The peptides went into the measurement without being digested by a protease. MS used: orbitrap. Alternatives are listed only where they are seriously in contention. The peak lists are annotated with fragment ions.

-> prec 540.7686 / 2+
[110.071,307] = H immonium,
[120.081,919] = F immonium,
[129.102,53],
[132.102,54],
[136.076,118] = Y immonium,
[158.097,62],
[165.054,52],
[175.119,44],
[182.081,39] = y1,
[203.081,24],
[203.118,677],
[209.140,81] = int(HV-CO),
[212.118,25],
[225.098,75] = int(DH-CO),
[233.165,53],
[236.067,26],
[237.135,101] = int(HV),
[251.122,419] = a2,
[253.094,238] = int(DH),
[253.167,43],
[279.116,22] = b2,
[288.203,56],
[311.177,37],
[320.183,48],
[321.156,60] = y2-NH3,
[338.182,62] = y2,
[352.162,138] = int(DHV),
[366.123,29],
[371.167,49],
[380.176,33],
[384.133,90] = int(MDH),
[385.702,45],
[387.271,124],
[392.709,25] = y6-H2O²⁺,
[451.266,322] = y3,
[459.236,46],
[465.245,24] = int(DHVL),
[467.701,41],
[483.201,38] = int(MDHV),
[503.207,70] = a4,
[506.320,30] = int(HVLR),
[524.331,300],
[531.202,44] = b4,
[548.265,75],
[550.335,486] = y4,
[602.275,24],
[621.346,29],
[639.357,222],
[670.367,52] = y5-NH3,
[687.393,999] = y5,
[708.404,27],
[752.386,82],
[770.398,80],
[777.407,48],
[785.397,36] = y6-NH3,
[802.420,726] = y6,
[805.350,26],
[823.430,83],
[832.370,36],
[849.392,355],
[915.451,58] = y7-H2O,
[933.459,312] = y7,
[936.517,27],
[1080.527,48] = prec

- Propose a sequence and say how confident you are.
  FMDHVLRY
Assignment confidence: very strong, 99%

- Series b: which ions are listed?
  b2 and b4.

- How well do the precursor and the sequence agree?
  Against the calculated m/z of 540.7684, the error is +0.4 ppm.